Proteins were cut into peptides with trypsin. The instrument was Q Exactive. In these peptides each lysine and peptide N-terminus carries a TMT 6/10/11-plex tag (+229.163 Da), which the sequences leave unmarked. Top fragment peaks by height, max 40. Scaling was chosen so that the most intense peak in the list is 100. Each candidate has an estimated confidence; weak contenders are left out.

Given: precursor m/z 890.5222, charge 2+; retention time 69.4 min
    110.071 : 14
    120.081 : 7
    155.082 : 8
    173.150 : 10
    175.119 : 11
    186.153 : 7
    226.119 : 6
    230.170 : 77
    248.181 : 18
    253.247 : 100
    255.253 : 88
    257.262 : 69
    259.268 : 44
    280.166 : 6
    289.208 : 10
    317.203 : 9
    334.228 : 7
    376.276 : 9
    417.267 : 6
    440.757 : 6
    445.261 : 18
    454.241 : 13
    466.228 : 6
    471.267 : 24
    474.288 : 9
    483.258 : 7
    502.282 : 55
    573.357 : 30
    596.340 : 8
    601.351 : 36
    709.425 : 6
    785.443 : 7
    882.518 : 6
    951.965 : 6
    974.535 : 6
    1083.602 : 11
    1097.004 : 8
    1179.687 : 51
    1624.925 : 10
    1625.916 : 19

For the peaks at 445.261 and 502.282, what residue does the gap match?
The gap is 57.021, which matches glycine (G), residue mass 57.021.

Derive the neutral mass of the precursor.
That works out to 1779.030 Da: (m/z − 1.00728) × 2.

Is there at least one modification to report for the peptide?
No, there is none to report.

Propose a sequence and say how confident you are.
* SQGVPSLANLLPGAAR | 0.99

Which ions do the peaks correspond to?
175.12 y1; 471.27 y5; 882.52 y9; 1179.69 y12; 317.20 b1; 445.26 b2; 502.28 b3; 601.35 b4; 785.44 b6; 1083.60 b9; 454.24 y5-17; 289.21 a1; 417.27 a2; 474.29 a3; 573.36 a4; 226.12 int(PGA); 483.26 int(PSLAN); 596.34 int(PSLANL); 230.17 tag ion

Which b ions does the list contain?
b1, b2, b3, b4, b6 and b9.